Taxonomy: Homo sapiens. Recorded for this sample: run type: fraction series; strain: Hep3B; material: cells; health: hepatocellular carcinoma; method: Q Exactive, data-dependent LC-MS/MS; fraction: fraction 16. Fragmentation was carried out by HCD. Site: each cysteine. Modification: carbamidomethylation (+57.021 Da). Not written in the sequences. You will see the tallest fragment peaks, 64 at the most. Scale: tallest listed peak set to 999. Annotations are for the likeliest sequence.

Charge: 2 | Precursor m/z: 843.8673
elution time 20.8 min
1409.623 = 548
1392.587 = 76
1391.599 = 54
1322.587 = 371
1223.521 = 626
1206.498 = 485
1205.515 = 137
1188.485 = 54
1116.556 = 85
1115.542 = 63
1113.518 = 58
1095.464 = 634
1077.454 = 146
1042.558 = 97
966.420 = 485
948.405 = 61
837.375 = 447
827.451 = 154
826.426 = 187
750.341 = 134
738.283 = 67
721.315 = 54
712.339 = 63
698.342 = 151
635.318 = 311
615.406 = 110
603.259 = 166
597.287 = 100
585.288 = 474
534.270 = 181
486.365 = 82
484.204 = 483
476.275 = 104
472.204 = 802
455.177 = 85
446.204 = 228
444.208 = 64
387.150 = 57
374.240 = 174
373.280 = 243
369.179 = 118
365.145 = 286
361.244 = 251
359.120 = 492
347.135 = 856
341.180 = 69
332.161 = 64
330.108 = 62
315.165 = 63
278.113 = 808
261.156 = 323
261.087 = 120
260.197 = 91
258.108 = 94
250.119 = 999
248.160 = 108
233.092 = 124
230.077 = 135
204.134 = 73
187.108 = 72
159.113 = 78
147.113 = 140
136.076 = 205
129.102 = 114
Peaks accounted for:
y1-H2O: 129.10
Y immonium: 136.08
y1: 147.11
y2-NH3: 187.11
y2: 204.13
a2: 250.12
internal QE: 258.11
b2-NH3: 261.09
y3: 261.16
b2: 278.11
internal SVQ: 315.17
b3-H2O: 347.14
b3: 365.15
y4: 374.24
internal QEE: 387.15
internal SVQE: 444.21
b4-H2O: 446.20
y5: 534.27
y11-H2O 2+: 603.26
y6: 635.32
b6: 721.32
y7: 750.34
y8: 837.38
y9-H2O: 948.41
y9: 966.42
y10-H2O: 1077.45
y10: 1095.46
y11-H2O: 1205.52
y11-NH3: 1206.50
y11: 1223.52
y12: 1322.59
y13-H2O: 1391.60
y13-NH3: 1392.59
y13: 1409.62
Potential peptides: {"NYSVQEESDTCLGGK": "very high"}
Monoisotopic mass: 1685.7203 Da | Error: -0.1 ppm | Intensity explained: 65% | Cleavages seen: 13 of 14 | Protein: BRCA2 and CDKN1A-interacting protein (BCCIP, Q9P287) | Location: 265-279 | Organism: Homo sapiens | Measured neutral mass: 1685.720 Da